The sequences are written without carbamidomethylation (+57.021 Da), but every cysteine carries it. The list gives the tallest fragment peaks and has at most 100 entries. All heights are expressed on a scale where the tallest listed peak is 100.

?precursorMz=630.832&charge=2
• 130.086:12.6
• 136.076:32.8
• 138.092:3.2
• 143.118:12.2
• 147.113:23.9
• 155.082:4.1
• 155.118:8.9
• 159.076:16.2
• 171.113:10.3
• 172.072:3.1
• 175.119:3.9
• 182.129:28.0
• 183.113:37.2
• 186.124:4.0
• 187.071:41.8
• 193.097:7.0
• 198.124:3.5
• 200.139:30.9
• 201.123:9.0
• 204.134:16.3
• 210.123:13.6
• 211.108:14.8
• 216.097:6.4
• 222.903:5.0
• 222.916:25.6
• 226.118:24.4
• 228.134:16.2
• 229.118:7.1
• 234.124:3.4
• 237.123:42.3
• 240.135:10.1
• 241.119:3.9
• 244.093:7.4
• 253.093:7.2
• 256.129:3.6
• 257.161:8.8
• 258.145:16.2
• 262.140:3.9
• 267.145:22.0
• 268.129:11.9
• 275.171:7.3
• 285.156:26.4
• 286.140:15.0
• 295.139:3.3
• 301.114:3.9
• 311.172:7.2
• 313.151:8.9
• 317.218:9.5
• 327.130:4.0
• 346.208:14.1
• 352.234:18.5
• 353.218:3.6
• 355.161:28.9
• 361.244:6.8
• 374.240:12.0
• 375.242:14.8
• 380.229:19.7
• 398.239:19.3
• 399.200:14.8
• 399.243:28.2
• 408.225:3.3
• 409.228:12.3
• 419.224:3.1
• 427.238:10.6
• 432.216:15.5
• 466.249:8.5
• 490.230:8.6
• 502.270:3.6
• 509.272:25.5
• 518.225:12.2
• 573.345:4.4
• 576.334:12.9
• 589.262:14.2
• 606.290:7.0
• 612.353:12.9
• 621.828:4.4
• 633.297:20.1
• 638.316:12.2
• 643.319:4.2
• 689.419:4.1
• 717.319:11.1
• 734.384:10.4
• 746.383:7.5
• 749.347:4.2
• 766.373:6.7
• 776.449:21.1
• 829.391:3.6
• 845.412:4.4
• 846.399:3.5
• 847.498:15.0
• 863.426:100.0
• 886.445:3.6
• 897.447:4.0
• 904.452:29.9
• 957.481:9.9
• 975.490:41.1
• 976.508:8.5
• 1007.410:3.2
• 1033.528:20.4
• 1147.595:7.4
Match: QVGLPQEYAQK - 99%
Modified residues: none
Elemental formula: C56H89N15O18
Theoretical neutral mass: 1259.6510 Da
Cleavages seen: 9 of 10
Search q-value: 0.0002
Species: Cajanus cajan
Precursor neutral mass: 1259.649 Da
Fragment matches:
mz,ion
147.11,y1
275.17,y2
346.21,y3
509.27,y4
638.32,y5
766.37,y6
863.43,y7
432.22,y7^2+
976.51,y8
1033.53,y9
228.13,b2
285.16,b3
398.24,b4
130.09,y1-17
258.15,y2-17
749.35,y6-17
845.41,y7-18
846.40,y7-17
210.12,b2-18
211.11,b2-17
267.15,b3-18
268.13,b3-17
380.23,b4-18
734.38,b7-18
897.45,b8-18
200.14,a2
257.16,a3
621.83,prec-18^2+
355.16,PQE internal
518.23,PQEY internal
589.26,PQEYA internal
717.32,PQEYAQ internal
136.08,Y immonium

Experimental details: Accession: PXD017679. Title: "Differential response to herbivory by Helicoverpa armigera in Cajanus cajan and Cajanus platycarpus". The origin of the sample is Cajanus cajan. Protease: trypsin. MS/MS acquired on Q Exactive HF.